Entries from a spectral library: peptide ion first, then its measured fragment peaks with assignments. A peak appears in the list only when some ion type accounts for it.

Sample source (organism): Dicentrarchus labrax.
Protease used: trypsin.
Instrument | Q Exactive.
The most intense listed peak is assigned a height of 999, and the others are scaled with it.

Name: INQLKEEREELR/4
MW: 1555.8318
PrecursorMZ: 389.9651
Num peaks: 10
175.120 574 y1
243.109 444 int(NQ)
271.176 116 y2-NH3
288.204 970 y2
416.221 725 y6^2
480.743 565 y7^2
481.924 123 y11^3
536.277 155 y8-NH3^2
544.789 786 y8^2
601.332 999 y9^2
Match probability: 99%